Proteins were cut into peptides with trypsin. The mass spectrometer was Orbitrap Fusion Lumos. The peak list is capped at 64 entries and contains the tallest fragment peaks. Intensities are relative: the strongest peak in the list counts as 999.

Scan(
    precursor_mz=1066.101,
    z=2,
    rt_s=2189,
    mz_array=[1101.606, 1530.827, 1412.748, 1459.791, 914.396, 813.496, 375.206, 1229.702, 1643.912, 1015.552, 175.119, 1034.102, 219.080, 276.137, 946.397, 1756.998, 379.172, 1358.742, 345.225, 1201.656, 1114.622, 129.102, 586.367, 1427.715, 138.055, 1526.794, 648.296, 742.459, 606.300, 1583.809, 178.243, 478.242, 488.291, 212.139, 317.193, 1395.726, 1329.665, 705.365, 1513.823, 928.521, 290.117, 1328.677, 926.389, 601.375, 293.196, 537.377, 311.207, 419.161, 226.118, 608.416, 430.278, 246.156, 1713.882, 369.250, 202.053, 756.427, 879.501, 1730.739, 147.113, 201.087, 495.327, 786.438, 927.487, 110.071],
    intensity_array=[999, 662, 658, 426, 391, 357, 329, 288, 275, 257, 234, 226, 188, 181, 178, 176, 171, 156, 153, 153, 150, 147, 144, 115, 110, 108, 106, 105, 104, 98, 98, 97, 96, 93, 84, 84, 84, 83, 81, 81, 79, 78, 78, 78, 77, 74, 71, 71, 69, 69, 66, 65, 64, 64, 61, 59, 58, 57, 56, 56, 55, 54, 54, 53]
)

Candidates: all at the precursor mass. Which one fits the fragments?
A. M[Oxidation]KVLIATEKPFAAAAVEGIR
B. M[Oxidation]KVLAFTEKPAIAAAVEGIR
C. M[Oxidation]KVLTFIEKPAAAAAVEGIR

Answer A: M[Oxidation]KVLIATEKPFAAAAVEGIR. Matched b and y ions by option: 13 for A, 9 for B and 9 for C.

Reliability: secure
Marked peaks:
1101.606,y(11)
1530.827,y(15)
1459.791,y(14)
375.206,b(3)
1229.702,y(12)
1643.912,y(16)
175.119,y(1)
1034.102,prec-CH4SO++
276.137,b(2)
1756.998,y(17)
1358.742,y(13)
345.225,y(3)
488.291,b(4)
212.139,b(2)-CH4SO
601.375,b(5)
537.377,b(5)-CH4SO
311.207,b(3)-CH4SO
608.416,b(6)-CH4SO
756.427,b(7)-NH3
Probably co-isolated: AM[Oxidation]AEEGNPNSVSDAGVGVLAAR (2+), giving b(2) 219.080, y(2) 246.156, b(3) 290.117, y(3) 317.193, b(4) 419.161, y(4) 430.278, y(6) 586.367, y(8) 742.459, y(9) 813.496, y(10) 928.521, y(11) 1015.552, y(12) 1114.622, y(13) 1201.656, y(15) 1412.748, y(16) 1526.794, y(17) 1583.809